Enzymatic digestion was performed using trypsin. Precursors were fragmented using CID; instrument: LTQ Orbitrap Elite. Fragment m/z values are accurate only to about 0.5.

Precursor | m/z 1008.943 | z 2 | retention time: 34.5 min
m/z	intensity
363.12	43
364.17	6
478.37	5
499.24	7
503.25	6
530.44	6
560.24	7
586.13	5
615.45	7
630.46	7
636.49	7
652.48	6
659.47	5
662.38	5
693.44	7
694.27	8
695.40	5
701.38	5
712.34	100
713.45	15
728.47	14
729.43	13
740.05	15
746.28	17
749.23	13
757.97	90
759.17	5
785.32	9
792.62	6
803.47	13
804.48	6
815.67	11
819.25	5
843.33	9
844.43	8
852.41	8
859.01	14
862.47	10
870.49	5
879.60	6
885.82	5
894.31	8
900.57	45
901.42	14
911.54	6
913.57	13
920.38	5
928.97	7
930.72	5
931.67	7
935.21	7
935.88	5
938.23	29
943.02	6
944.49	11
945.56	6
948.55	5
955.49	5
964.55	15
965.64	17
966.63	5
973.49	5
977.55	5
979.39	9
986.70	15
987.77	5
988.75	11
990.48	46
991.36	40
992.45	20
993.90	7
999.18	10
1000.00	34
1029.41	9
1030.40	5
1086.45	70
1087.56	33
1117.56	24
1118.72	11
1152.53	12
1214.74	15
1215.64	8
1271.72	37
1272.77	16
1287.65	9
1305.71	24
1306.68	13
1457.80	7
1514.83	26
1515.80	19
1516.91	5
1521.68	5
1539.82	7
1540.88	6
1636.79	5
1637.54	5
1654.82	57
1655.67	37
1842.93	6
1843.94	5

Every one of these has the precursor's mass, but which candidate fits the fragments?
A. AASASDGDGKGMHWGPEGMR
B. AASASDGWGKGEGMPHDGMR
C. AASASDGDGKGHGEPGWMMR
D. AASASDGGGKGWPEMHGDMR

AASASDGWGKGEGMPHDGMR, candidate B. Counting the matched b and y ions gives 14 for A, 32 for B, 12 for C and 20 for D.

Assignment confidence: very strong, 99%
Annotation:
- 363.12: y3
- 364.17: y3 13C
- 478.37: y4
- 503.25: b6
- 560.24: b7
- 615.45: y5
- 636.49: y12++
- 712.34: y6
- 713.45: y6 13C
- 728.47: b8-H2O
- 746.28: b8
- 757.97: y14++
- 785.32: b9-H2O
- 803.47: b9
- 804.48: b9 13C
- 815.67: y15++
- 843.33: y7
- 859.01: y16++
- 900.57: y8
- 901.42: y8 13C
- 913.57: b10-H2O
- 931.67: b10
- 938.23: y18++
- 964.55: y19-H2O++
- 973.49: y19++
- 988.75: b11
- 1000.00: p-H2O++
- 1029.41: y9
- 1030.40: y9 13C
- 1086.45: y10
- 1087.56: y10 13C
- 1117.56: b12
- 1118.72: b12 13C
- 1214.74: y11
- 1215.64: y11 13C
- 1271.72: y12
- 1272.77: y12 13C
- 1287.65: b14-H2O
- 1305.71: b14
- 1306.68: b14 13C
- 1457.80: y13
- 1514.83: y14
- 1515.80: y14 13C
- 1521.68: b16-H2O
- 1539.82: b16
- 1540.88: b16 13C
- 1636.79: b17-H2O
- 1654.82: b17
- 1655.67: b17 13C
- 1842.93: b19
- 1843.94: b19 13C